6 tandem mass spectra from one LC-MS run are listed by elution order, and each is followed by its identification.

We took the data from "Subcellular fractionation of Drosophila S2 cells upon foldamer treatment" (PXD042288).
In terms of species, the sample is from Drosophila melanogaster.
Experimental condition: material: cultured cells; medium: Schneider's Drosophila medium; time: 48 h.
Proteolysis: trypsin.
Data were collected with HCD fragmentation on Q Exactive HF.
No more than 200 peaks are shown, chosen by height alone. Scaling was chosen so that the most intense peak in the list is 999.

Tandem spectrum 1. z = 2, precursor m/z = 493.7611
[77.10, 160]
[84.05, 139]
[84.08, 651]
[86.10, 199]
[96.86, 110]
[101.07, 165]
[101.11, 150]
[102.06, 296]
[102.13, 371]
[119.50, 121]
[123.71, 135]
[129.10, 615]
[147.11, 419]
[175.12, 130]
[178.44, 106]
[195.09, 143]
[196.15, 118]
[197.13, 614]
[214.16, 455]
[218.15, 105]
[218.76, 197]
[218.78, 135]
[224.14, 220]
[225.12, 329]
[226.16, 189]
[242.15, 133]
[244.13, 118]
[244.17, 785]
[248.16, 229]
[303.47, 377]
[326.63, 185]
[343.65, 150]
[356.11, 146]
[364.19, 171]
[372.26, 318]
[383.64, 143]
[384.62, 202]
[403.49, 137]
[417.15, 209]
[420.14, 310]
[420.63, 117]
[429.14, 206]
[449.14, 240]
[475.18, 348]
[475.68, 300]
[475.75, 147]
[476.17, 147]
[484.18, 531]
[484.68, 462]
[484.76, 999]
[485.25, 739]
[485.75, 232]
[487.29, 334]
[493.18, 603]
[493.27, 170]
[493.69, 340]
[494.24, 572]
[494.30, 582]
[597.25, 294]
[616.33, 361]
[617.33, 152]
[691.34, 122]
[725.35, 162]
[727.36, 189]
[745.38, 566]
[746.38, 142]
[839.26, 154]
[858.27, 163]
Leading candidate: QLEEDKPK
Chance of being right: 0.99
Fragment assignments:
484.76	parent-H2O²⁺
244.17	y2
485.25	parent-NH3²⁺
84.08	immonium K-NH3
129.10	y1-H2O
745.38	y6
214.16	a2
147.11	y1
616.33	y5
487.29	y4
225.12	b2-NH3
372.26	y3
102.06	immonium E
597.25	b5-H2O
485.75	parent-NH3²⁺+i
224.14	b2-H2O
86.10	immonium L/I
226.16	y2-H2O
727.36	y6-H2O
364.19	y6-H2O²⁺
101.07	a1
725.35	b6-H2O
617.33	y5+i
101.11	immonium K
746.38	y6+i
84.05	immonium E-H2O
242.15	b2
244.13	int(DK)

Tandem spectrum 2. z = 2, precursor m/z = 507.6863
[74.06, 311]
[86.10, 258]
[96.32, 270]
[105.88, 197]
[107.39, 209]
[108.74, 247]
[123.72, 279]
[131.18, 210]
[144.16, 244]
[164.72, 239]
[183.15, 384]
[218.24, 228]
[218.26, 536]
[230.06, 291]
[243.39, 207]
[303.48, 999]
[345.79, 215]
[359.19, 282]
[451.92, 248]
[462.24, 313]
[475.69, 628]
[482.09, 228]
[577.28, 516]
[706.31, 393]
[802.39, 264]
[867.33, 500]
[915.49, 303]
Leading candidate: M[+15.9949]C[+58.0055]EDTWR
Chance of being right: 0.90
Fragment assignments:
475.69	parent-CH4SO²⁺
577.28	y4
867.33	y6
706.31	y5
462.24	y3
74.06	immonium T

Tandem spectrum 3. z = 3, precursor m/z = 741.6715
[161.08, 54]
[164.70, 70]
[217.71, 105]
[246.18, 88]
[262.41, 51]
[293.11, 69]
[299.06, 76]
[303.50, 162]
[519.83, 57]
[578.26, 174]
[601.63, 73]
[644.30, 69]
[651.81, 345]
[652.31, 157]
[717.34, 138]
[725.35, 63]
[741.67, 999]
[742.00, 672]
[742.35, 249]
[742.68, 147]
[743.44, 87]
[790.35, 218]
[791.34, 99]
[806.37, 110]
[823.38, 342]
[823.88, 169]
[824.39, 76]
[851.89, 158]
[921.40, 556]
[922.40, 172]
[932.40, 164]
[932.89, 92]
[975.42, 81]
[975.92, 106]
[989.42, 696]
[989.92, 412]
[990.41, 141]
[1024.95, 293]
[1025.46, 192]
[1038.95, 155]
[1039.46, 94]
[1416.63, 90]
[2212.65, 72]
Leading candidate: YEELRDDNRLEPDGC[+58.0055]NVK
Chance of being right: 0.90
Fragment assignments:
741.67	parent³⁺
989.42	b16²⁺
742.00	parent³⁺+i
921.40	b7
989.92	b16²⁺+i
651.81	y11²⁺
823.38	b13²⁺
742.35	parent³⁺+2i
790.35	y7
578.26	y5
922.40	b7+i
823.88	b13²⁺+i
932.40	b15²⁺
851.89	b14²⁺
652.31	y11²⁺+i
1038.95	b17²⁺
742.68	parent³⁺+3i
717.34	b11²⁺
806.37	b6
1039.46	b17²⁺+i
932.89	b15²⁺+i
1416.63	b11-NH3
246.18	y2
824.39	b13²⁺+2i
644.30	b10-NH3²⁺
293.11	b2

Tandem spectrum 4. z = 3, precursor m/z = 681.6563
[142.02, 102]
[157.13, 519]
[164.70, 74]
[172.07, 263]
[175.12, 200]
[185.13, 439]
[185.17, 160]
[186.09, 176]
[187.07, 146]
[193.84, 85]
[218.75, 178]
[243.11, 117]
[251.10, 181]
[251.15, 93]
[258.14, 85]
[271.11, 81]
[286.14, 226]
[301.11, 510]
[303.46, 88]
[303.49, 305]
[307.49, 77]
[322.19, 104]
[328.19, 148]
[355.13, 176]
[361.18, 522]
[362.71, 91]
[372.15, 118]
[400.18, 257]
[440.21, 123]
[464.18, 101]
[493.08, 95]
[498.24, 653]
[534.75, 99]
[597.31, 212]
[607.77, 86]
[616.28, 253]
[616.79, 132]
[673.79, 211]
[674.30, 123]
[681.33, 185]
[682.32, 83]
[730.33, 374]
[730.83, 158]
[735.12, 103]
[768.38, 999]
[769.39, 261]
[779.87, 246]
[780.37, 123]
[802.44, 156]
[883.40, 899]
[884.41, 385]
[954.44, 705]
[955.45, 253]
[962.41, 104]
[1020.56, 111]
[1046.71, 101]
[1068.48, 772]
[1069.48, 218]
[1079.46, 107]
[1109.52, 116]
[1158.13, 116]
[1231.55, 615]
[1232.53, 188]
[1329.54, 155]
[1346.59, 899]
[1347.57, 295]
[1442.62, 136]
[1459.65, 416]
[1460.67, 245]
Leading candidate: IANGEVIDYNADGNVHGER
Chance of being right: 0.99
Fragment assignments:
768.38	y7
883.40	y8
1346.59	y12
1068.48	y10
954.44	y9
498.24	y4
1231.55	y11
361.18	y3
157.13	a2
301.11	int(NGE)
185.13	b2
1459.65	y13
884.41	y8+i
730.33	y13²⁺
172.07	int(NG)
769.39	y7+i
400.18	int(NGEV)
616.28	y11²⁺
955.45	y9+i
779.87	y14²⁺
1460.67	y13+i
286.14	int(GEV)
1069.48	y10+i
597.31	y5
673.79	y12²⁺
175.12	y1
186.09	int(AN)
730.83	y13²⁺+i
1329.54	y12-NH3
187.07	int(GE)
1442.62	y13-NH3
674.30	y12²⁺+i
372.15	int(ANGE)
243.11	int(ANG)
464.18	int(DYNA)
534.75	y10²⁺
607.77	y11-NH3²⁺

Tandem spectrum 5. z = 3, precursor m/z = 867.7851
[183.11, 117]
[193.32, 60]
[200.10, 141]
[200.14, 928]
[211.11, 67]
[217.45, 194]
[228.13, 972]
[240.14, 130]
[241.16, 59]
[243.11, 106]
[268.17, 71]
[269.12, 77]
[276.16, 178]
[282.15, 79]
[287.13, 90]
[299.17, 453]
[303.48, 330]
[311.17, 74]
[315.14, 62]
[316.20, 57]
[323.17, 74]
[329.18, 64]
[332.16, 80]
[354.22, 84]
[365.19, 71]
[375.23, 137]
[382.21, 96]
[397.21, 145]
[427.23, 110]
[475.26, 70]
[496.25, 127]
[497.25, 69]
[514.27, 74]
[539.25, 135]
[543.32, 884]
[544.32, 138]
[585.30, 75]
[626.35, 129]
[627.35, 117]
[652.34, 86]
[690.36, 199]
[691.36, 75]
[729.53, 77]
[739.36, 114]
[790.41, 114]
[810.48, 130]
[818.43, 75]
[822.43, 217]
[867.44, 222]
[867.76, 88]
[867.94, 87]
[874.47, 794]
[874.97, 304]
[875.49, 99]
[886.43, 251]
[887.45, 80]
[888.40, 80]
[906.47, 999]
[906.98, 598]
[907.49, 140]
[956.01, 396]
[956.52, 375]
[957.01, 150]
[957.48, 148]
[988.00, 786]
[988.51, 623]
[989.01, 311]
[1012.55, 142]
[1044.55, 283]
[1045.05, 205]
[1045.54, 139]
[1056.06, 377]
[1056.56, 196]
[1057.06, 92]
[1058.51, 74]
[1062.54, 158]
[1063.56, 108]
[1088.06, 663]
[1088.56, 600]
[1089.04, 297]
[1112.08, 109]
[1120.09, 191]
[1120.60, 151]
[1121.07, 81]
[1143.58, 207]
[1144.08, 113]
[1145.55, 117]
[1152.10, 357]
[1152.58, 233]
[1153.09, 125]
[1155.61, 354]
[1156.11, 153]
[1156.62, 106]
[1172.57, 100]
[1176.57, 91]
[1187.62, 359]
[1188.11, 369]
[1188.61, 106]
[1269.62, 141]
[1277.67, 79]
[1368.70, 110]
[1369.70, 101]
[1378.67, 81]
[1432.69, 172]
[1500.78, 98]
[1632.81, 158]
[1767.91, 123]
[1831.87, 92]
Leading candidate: NLAQSIYPAGADREAAVALM(ox)PAVEK
Chance of being right: 0.99
Fragment assignments:
906.47	y18²⁺
228.13	b2
200.14	a2
543.32	y5
874.47	y8
988.00	y19²⁺
1088.06	y21²⁺
988.51	y19²⁺+i
1088.56	y21²⁺+i
906.98	y18²⁺+i
299.17	b3
956.01	y19-CH4SO²⁺
1056.06	y21-CH4SO²⁺
956.52	y19-CH4SO²⁺+i
1187.62	y23²⁺
1152.10	y22²⁺
1155.61	y23-CH4SO²⁺
989.01	y19²⁺+2i
1044.55	y20²⁺
822.43	y16²⁺
1143.58	y22-NH3²⁺
1045.05	y20²⁺+i
690.36	y6
1056.56	y21-CH4SO²⁺+i
1120.09	y22-CH4SO²⁺
276.16	y2
1156.11	y23-CH4SO²⁺+i
957.01	y19-CH4SO²⁺+2i
397.21	int(PAVE)
1012.55	y20-CH4SO²⁺
200.10	int(AQ)
1045.54	y20²⁺+2i
375.23	y3
810.48	y8-CH4SO
496.25	b5-H2O
790.41	b7
1144.08	y22-NH3²⁺+i
427.23	b4
1156.62	y23-CH4SO²⁺+2i
1057.06	y21-CH4SO²⁺+2i
287.13	int(AQS)
282.15	b3-NH3
269.12	int(AQS-H2O)
691.36	y6+i
311.17	int(QSI-H2O)
514.27	b5
268.17	int(PAV)
211.11	b2-NH3
329.18	int(QSI)

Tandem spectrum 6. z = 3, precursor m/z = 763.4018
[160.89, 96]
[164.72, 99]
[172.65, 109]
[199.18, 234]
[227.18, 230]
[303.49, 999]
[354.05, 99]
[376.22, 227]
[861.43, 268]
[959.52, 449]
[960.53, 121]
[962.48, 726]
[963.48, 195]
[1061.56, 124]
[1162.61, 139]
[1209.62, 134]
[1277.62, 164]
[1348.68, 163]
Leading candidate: LLVDTTPTVADTVTNEEISAAK
Chance of being right: 0.90
Fragment assignments:
962.48	y9
861.43	y8
199.18	a2
227.18	b2
376.22	y4
963.48	y9+i
1277.62	y12
1348.68	y13
1162.61	y11
1209.62	b12-H2O
1061.56	y10